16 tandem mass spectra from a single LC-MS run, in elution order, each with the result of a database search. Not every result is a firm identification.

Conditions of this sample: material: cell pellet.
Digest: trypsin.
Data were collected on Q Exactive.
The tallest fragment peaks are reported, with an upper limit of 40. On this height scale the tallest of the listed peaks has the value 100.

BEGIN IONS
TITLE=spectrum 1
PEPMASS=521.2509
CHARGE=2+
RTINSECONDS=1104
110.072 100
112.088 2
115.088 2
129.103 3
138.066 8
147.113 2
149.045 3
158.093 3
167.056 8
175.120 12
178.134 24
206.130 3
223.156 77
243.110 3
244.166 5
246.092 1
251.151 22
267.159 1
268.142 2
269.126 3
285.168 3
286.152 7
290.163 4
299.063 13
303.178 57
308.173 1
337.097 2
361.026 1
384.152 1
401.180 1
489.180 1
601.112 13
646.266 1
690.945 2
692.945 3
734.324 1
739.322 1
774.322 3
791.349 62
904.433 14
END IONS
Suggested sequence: HIGANMDQR (almost certain, 99%)
Precursor mass error: +4.9 ppm; Cleavage: one end was not made by the enzyme
Peak identities: imm(H) 110.072; imm(R-NH3) 112.088; y(1)-NH3 158.093; y(1) 175.120; a(2) 223.156; internal GAN 243.110; internal NM 246.092; b(2) 251.151; y(2)-H2O 285.168; y(2)-NH3 286.152; b(3)-H2O 290.163; y(2) 303.178; b(3) 308.173; y(3)-NH3 401.180; internal NMDQ 489.180; y(5)-NH3 646.266; y(6) 734.324; b(7) 739.322; y(7)-NH3 774.322; y(7) 791.349; y(8) 904.433

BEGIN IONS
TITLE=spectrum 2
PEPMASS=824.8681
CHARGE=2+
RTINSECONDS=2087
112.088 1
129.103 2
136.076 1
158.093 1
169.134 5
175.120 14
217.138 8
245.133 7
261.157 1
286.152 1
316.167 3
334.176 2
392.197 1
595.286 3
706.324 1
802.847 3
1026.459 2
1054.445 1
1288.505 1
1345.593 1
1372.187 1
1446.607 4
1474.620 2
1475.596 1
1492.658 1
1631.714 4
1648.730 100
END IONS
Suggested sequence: IMVNTETNEYQER + a sodium ion in place of a proton (+21.982 Da) (site open) (about even, 40%); alternatively something unlisted (about even, 60%)
Peak identities: imm(R-NH3) 112.088; imm(Y) 136.076; y(1)-NH3 158.093; y(1) 175.120; a(2) 217.138; b(2) 245.133; y(2)-H2O 286.152; y(4) 595.286; y(5)-H2O 706.324; a(9) 1026.459; b(9) 1054.445; y(10)-NH3 1288.505; b(12) 1474.620; precursor 1648.730

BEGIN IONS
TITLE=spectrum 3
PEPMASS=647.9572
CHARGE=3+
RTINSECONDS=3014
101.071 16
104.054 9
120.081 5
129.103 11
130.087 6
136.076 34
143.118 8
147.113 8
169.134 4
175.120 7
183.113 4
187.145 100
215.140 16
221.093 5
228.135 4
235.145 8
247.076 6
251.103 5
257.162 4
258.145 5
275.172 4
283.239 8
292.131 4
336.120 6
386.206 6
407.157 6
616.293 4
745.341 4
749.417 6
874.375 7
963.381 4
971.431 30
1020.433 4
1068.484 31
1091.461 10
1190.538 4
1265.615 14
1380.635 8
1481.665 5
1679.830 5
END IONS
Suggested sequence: TIMDYGAVAGASYTDEQK, carrying a sodium ion in place of a proton (+21.982 Da) at an undetermined site (about even, 40%); alternatively something unlisted (about even, 60%)
Peak identities: imm(Q) 101.071; imm(M) 104.054; y(1)-H2O 129.103; y(1)-NH3 130.087; imm(Y) 136.076; y(1) 147.113; a(2) 187.145; b(2) 215.140; internal YG 221.093; internal GAV 228.135; internal MD 247.076; internal SY 251.103; y(2)-H2O 257.162; y(2)-NH3 258.145; y(2) 275.172; internal YGA 292.131; internal DYG 336.120; y(3)-H2O 386.206; internal DYGA 407.157; precursor 2+ 971.431; y(9) 1020.433; y(10) 1091.461; y(11) 1190.538; y(14) 1481.665

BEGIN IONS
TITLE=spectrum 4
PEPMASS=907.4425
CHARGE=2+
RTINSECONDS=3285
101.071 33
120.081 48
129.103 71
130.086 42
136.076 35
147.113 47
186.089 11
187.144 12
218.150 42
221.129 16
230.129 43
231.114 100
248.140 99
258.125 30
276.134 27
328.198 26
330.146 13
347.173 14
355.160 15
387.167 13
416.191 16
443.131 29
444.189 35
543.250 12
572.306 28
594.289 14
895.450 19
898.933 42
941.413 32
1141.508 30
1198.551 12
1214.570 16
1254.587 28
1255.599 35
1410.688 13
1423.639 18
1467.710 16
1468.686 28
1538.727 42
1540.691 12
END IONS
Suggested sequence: QFAGGVIMDVTTPEQAK with a sodium ion in place of a proton (+21.982 Da) (unlocalised) (highly likely, 90%)
Peak identities: a(1) 101.071; imm(F) 120.081; y(1)-H2O 129.103; y(1)-NH3 130.086; y(1) 147.113; y(2) 218.150; a(2) 248.140; b(2)-H2O 258.125; b(2) 276.134; y(3)-H2O 328.198; b(3)-NH3 330.146; b(3) 347.173; b(4)-NH3 387.167; b(5)-NH3 444.189; b(6)-NH3 543.250; y(5) 594.289; y(8) 895.450; precursor-NH3 2+ 898.933; y(10) 1141.508; y(11) 1254.587; y(11) isotope 1255.599; y(13) 1410.688; y(14) 1467.710; b(14) 1468.686; y(15) 1538.727

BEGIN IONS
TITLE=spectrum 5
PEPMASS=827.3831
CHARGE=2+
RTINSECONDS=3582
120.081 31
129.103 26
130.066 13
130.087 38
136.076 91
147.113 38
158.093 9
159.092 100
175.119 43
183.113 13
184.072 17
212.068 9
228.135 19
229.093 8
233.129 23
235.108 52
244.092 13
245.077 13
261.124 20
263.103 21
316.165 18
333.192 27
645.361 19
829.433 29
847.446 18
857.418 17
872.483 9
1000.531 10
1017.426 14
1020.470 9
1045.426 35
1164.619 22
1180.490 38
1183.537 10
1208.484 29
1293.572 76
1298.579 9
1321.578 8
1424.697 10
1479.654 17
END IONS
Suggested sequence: INENYYPEYLWK plus a sodium ion in place of a proton (+21.982 Da), site not determined (highly likely, 90%)
Peak identities: y(1)-H2O 129.103; y(1)-NH3 130.087; imm(Y) 136.076; y(1) 147.113; imm(W) 159.092; b(2) 228.135; internal YP-CO 233.129; internal NE 244.092; internal YP 261.124; y(2)-NH3 316.165; y(2) 333.192; y(6) 857.418; a(8) 1017.426; b(8) 1045.426; a(9) 1180.490; y(8) 1183.537; b(9) 1208.484; a(10) 1293.572; b(10) 1321.578

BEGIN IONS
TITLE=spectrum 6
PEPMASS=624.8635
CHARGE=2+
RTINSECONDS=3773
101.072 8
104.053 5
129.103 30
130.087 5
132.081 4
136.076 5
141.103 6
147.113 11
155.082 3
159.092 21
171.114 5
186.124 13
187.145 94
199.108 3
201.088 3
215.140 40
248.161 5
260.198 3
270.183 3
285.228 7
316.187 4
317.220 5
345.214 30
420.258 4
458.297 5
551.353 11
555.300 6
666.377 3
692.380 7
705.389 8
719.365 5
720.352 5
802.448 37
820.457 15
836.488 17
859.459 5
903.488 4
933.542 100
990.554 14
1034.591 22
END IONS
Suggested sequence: TLTPGIDLVGKL and a sodium ion in place of a proton (+21.982 Da), position not fixed by the fragments (highly likely, 90%)
Peak identities: internal PG 155.082; internal GI 171.114; internal GK 186.124; a(2) 187.145; internal TP 199.108; b(2) 215.140; y(2) 260.198; internal LVG 270.183; b(3) 316.187; y(3) 317.220; y(6) 666.377; b(7) 720.352; y(8) 836.488; y(9) 933.542; y(10) 1034.591

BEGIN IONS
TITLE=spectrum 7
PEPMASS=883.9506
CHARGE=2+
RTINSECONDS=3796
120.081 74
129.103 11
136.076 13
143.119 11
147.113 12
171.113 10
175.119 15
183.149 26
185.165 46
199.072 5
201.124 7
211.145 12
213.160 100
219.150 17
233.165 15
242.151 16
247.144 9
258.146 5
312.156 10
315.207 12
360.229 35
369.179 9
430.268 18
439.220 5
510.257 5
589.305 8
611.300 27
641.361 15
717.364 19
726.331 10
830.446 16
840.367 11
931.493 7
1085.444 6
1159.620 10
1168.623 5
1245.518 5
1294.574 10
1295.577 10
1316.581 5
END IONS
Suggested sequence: IVFLPIEDNN(deam)TAYEK (highly likely, 95%)
Precursor mass error: +5.2 ppm
Peak identities: imm(F) 120.081; y(1)-H2O 129.103; imm(Y) 136.076; y(1) 147.113; internal LP-CO 183.149; a(2) 185.165; internal LP 211.145; b(2) 213.160; internal VF-CO 219.150; internal VF 247.144; y(2)-H2O 258.146; b(3) 360.229; y(3) 439.220; y(4) 510.257; y(5) 611.300; y(6) 726.331; y(7) 840.367; y(11) 1294.574; y(11) isotope 1295.577

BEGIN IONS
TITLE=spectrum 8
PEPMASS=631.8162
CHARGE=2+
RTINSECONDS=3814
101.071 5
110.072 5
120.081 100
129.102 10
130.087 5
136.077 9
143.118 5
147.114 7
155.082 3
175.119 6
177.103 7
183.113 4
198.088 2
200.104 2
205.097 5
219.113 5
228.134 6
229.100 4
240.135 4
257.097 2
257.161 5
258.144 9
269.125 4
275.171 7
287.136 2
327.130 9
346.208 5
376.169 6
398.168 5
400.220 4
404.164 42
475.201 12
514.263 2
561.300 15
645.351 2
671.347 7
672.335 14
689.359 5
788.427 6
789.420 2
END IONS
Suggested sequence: C(pyrocam)LFAVQGSAAQK (more likely than not, 75%); alternatively something unlisted (less likely, 25%)
Peak identities: imm(Q) 101.071; imm(F) 120.081; y(1)-H2O 129.102; y(1)-NH3 130.087; y(1) 147.114; internal AQ 200.104; internal FA 219.113; internal VQ 228.134; a(2) 229.100; b(2) 257.097; y(2)-H2O 257.161; y(2)-NH3 258.144; y(2) 275.171; internal GSAA 287.136; y(3) 346.208; a(3) 376.169; y(4)-NH3 400.220; b(3) 404.164; b(4) 475.201; y(6) 561.300; y(7)-H2O 671.347; y(7)-NH3 672.335; y(7) 689.359; y(8) 788.427

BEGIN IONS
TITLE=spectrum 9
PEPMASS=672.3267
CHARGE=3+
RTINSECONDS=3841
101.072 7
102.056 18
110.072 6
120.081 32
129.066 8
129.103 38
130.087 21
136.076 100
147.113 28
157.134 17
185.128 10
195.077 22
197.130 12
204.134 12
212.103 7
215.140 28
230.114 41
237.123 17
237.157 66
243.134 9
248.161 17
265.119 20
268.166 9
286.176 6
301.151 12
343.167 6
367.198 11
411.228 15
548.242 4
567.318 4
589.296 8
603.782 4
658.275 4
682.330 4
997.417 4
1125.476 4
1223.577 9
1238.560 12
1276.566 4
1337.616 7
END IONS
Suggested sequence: TQAITYVLEYEDGVYTK + a sodium ion in place of a proton (+21.982 Da) (site open) (highly likely, 90%)
Peak identities: imm(Q) 101.072; imm(E) 102.056; y(1)-H2O 129.103; y(1)-NH3 130.087; imm(Y) 136.076; y(1) 147.113; internal AI-CO 157.134; internal AI 185.128; internal IT-H2O 197.130; b(2)-H2O 212.103; internal IT 215.140; b(2) 230.114; internal TY-CO 237.123; y(2) 248.161; internal TY 265.119; internal AIT-H2O 268.166; internal AIT 286.176; b(3) 301.151; y(3) 411.228; y(5) 567.318; y(9) 1125.476; y(10) 1238.560; y(11) 1337.616

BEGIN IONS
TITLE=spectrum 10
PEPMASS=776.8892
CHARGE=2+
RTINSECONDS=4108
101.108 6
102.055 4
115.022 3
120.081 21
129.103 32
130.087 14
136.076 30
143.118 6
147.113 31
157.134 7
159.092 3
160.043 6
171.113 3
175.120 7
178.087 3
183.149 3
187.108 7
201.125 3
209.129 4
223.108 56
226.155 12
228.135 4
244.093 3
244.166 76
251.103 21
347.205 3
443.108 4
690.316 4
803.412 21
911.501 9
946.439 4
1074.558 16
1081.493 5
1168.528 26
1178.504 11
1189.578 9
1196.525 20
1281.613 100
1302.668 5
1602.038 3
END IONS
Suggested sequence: no reliable match

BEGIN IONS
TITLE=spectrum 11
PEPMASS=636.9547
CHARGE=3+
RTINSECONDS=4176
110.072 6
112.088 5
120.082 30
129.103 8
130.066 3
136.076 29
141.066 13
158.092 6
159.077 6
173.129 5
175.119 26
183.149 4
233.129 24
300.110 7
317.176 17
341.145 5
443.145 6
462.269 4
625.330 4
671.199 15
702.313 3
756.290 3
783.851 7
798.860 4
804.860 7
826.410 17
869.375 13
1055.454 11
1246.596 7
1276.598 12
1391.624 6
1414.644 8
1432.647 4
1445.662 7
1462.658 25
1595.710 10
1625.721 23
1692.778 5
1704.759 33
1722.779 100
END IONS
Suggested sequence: ADPYADLLWGGSYSSIR + a calcium ion in place of two protons (+37.947 Da) (site open) (highly likely, 90%)
Peak identities: imm(R-NH3) 112.088; imm(Y) 136.076; y(1)-NH3 158.092; a(2) 159.077; y(1) 175.119; y(4) 462.269; y(5) 625.330; b(6) 671.199; y(14)-NH3 2+ 804.860; y(8) 826.410; y(12) 1391.624; y(13)-NH3 1445.662; y(13) 1462.658; y(14) 1625.721; y(15)-H2O 1704.759; y(15) 1722.779

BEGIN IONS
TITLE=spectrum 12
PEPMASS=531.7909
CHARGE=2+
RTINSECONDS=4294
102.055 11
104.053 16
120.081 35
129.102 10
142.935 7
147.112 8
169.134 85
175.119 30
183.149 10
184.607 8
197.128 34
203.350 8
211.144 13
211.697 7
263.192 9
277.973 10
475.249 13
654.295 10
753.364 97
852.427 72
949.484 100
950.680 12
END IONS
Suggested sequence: IPVVEEILE with a sodium ion in place of a proton (+21.982 Da); the site is not settled (highly likely, 90%)
Peak identities: imm(E) 102.055; internal PV-CO 169.134; a(2) 183.149; internal PV 197.128; b(2) 211.144; y(5) 654.295; y(6) 753.364; y(7) 852.427; y(8) 949.484

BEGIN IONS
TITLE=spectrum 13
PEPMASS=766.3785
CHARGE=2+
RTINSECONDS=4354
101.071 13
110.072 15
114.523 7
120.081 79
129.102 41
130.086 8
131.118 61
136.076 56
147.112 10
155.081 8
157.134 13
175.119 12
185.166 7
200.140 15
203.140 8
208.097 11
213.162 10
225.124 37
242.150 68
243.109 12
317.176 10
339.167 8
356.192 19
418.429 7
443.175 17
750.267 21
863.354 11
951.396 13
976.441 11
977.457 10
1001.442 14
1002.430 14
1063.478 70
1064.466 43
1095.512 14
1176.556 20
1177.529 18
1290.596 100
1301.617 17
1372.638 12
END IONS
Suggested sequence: LQNLSLLYC(cam)DSAL plus a sodium ion in place of a proton (+21.982 Da), site not determined (highly likely, 90%)
Peak identities: imm(Q) 101.071; imm(Y) 136.076; y(2) 203.140; b(2)-NH3 225.124; b(2) 242.150; internal QN 243.109; b(3)-NH3 339.167; b(3) 356.192; y(6) 750.267; y(7) 863.354; y(8) 976.441; y(9) 1063.478; y(10) 1176.556; y(11) 1290.596

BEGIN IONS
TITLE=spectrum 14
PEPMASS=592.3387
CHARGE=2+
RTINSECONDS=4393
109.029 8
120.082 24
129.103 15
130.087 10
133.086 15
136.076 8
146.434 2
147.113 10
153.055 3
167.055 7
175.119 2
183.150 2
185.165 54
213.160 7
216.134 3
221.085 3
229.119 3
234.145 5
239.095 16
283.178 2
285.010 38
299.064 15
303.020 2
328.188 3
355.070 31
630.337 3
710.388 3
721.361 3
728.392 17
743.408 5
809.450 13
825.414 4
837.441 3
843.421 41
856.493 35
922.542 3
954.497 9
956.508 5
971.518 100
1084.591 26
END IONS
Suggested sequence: no confident match

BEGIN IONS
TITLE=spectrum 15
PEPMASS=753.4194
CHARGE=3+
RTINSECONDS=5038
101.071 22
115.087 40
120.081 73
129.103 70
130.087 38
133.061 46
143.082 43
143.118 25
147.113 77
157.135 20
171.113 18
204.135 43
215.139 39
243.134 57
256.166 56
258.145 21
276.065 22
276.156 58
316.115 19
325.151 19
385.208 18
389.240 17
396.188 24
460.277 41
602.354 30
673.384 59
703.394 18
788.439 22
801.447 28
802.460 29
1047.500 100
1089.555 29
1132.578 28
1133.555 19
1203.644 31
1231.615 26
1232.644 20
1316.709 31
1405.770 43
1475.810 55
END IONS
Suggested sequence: AAIEEGIVAGGGLALIQAAAALEK + a sodium ion in place of a proton (+21.982 Da) (site open) (highly likely, 90%)
Peak identities: imm(Q) 101.071; a(2) 115.087; y(1)-H2O 129.103; y(1)-NH3 130.087; b(2) 143.082; internal GI-CO 143.118; y(1) 147.113; internal GI 171.113; internal IE-CO 215.139; internal IE 243.134; b(3) 256.166; y(2)-H2O 258.145; y(2) 276.156; b(4) 385.208; y(3) 389.240; y(4) 460.277; y(6) 602.354; y(7) 673.384; y(8) 801.447; b(12) 1047.500

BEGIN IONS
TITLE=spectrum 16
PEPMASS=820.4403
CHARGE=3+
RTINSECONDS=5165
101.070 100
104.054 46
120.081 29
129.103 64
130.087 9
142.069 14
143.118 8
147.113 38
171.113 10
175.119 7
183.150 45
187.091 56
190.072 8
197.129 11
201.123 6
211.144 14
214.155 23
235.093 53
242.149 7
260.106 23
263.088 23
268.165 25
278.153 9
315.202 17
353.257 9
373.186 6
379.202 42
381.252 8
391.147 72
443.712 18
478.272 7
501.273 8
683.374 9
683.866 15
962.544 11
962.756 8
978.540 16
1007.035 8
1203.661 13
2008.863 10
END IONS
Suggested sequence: MMQLPIGLEDKLEGVVDLVTMK (highly likely, 90%)
Precursor mass error: +4.3 ppm; Cleavage: one end was not made by the enzyme
Peak identities: imm(Q) 101.070; imm(M) 104.054; y(1)-H2O 129.103; y(1)-NH3 130.087; y(1) 147.113; a(2) 235.093; b(2) 263.088; internal PIG 268.165; y(2) 278.153; y(3) 379.202; internal LPIG 381.252; b(3) 391.147; y(4) 478.272; y(18) 2+ 978.540; y(11) 1203.661